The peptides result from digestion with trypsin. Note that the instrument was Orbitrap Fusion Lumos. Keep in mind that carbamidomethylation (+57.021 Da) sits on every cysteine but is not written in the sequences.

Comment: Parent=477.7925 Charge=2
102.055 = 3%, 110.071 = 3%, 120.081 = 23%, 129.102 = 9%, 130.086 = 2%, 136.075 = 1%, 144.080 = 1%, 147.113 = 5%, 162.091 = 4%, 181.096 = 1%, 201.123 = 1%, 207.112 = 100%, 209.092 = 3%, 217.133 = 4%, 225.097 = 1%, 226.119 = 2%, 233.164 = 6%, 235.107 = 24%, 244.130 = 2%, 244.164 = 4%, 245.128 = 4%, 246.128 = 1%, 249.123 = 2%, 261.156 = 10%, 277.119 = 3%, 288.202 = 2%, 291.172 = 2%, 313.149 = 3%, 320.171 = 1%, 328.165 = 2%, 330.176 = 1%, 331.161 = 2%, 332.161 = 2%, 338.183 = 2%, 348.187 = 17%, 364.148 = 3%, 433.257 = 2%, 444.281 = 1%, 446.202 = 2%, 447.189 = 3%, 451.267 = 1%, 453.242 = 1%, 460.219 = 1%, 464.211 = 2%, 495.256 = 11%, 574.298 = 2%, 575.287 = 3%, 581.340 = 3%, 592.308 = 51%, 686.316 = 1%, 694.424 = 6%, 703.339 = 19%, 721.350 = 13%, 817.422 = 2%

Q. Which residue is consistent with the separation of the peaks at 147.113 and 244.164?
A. A residue mass of 97.053, that of proline (P), matches the observed gap of 97.051.

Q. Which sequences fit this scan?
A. FLLHSLPK
ID confidence: 99%

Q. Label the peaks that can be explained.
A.
- 110.071: immonium H
- 120.081: immonium F
- 129.102: y1-H2O
- 130.086: y1-NH3
- 147.113: y1
- 233.164: a2
- 244.164: y2
- 261.156: b2
- 291.172: y5(2+)
- 444.281: y4
- 581.340: y5
- 694.424: y6

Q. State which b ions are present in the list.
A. b2.

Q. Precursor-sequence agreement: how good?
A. Referenced to the computed m/z of 477.7922, the error is +0.6 ppm.

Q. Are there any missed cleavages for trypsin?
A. No, none.

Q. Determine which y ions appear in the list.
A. y1, y2, y4, y5 and y6.